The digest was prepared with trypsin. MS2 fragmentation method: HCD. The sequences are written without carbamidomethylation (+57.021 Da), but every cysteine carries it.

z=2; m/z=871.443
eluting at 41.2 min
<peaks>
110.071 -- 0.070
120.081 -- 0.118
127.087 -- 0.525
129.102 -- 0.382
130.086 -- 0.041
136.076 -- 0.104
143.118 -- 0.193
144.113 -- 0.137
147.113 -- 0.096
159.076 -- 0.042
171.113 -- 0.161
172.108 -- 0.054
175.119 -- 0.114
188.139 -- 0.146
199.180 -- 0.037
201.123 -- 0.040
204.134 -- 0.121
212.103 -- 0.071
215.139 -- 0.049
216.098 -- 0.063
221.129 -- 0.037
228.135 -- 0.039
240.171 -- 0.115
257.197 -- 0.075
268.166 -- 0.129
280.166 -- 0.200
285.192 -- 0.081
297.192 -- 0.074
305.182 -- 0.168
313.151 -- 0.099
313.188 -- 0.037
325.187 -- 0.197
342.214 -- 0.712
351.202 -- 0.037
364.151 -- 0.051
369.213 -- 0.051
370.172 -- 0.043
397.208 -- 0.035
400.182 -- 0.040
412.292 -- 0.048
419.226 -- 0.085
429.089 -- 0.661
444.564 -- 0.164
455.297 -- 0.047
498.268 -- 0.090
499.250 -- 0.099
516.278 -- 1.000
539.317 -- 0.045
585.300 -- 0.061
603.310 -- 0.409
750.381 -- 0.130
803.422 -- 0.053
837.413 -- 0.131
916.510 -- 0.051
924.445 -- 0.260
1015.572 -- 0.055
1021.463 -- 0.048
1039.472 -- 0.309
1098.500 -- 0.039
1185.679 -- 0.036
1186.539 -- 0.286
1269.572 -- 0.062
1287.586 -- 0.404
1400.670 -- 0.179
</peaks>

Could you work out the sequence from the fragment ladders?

The precursor sits at m/z 871.443 with charge 2+, so the neutral mass is 1740.871 Da.

In the y series, reading runs from the C-terminus and begins at water plus a proton (19.018):
y1 147.113: +128.095 = K
y2 204.134: +57.021 = G
y3 305.182: +101.048 = T
y4 419.226: +114.044 = N
y5 516.278: +97.052 = P
y6 603.310: +87.032 = S
y7 750.381: +147.071 = F
y8 837.413: +87.032 = S
y9 924.445: +87.032 = S
y10 1039.472: +115.027 = D
y11 1186.539: +147.067 = F
y12 1287.586: +101.047 = T
y13 1400.670: +113.084 = L/I
What is left from the last y ion to MH+: 341.21 = a stretch of undetermined residues

b-ion ladder, read starting at the N-terminus, from a single proton (1.007):
b? 342.214: +341.207 = a stretch of undetermined residues
b? 455.297: +113.083 = L/I

Together the steps give [341.207 Da]LTFDSSFSPNTGK, with each open stretch written as its mass. Leu and Ile weigh the same, so both are written L.

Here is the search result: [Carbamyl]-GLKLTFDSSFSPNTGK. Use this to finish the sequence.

341.207: [Carbamyl]-GLK, 341.206 by calculation
Peptide mass: 1740.868 Da (calculated).

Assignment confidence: 90%
Alternative assignments: GLK[Carbamyl]LTFDSSFSPNTGK - 10%
Marked peaks for the leading candidate: {"147.11": "y1", "204.13": "y2", "305.18": "y3", "419.23": "y4", "516.28": "y5", "603.31": "y6", "750.38": "y7", "837.41": "y8", "924.45": "y9", "1039.47": "y10", "1186.54": "y11", "1287.59": "y12", "1400.67": "y13", "342.21": "b3", "455.30": "b4", "129.10": "y1-H2O", "130.09": "y1-NH3", "498.27": "y5-H2O", "499.25": "y5-NH3", "585.30": "y6-H2O", "1021.46": "y10-H2O", "1269.57": "y12-H2O", "325.19": "b3-NH3", "539.32": "b5-NH3", "159.08": "int. TG", "212.10": "int. PN", "215.14": "int. LT", "216.10": "int. NT", "313.15": "int. PNT", "364.15": "int. TFD", "370.17": "int. PNTG", "400.18": "int. SPNT", "120.08": "imm(F)"}